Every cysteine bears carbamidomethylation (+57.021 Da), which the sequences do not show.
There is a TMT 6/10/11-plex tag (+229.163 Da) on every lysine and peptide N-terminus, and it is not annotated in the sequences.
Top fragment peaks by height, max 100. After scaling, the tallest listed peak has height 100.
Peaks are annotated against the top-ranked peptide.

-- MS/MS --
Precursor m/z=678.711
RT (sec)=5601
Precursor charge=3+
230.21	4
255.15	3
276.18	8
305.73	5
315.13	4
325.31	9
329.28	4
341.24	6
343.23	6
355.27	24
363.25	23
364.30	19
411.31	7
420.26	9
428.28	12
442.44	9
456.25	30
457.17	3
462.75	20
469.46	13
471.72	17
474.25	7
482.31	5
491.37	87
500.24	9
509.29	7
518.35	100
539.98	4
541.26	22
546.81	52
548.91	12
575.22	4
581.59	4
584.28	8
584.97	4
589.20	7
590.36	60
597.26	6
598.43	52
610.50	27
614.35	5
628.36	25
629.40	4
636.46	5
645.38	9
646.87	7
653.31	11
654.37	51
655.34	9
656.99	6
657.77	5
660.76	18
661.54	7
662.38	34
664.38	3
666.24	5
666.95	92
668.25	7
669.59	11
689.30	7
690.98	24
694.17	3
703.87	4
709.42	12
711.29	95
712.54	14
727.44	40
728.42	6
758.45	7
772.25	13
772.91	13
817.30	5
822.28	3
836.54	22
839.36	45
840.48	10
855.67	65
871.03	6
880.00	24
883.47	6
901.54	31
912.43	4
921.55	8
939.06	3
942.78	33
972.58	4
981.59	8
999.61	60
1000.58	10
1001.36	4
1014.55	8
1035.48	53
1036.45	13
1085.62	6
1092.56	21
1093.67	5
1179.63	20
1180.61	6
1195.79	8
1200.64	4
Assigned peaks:
276.18,y2
329.28,b1
363.25,y3
420.26,y7²⁺
442.44,b2
474.25,y4-NH3
491.37,y4
500.24,b8²⁺
518.35,y9²⁺
541.26,b3
546.81,y10²⁺
548.91,b9²⁺
590.36,y11²⁺
598.43,b10²⁺
628.36,b4
629.40,b4 M+1
654.37,y5 or y12²⁺
662.38,b11²⁺
690.98,b12²⁺
703.87,y13²⁺
709.42,b5-H2O
711.29,y6
727.44,b5
728.42,b5 M+1
772.91,b13²⁺
836.54,b14²⁺
839.36,y7
840.48,y7 M+1
855.67,b6
880.00,b15²⁺
921.55,b16-H2O²⁺ or y8-NH3
942.78,b7
981.59,b8-H2O
999.61,b8
1000.58,b8 M+1
1035.48,y9
1036.45,y9 M+1
1092.56,y10
1093.67,y10 M+1
1179.63,y11
1180.61,y11 M+1
1195.79,b10
Top hit: VIVSVQSGPVQGYQSTR (99%)
Modified residues: only the fixed ones; Share of listed intensity explained: 67%; Bonds covered: 15 of 16; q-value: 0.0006; Protein match: Carboxylesterase family protein (PAPYR_9605, A0ABQ8U7Z7); Protein's organism: Paratrimastix pyriformis; Measured neutral mass: 2033.111 Da; Residues the ladder does not order: T16-R17

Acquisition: The sample was taken from Paratrimastix pyriformis. The sample: material: cells; tmt channels: differential centrifugation subcellular fractions (LOPIT). For digestion, trypsin was used. Measured on Orbitrap Fusion (CID). Expect fragment mass errors of up to 0.5 m/z.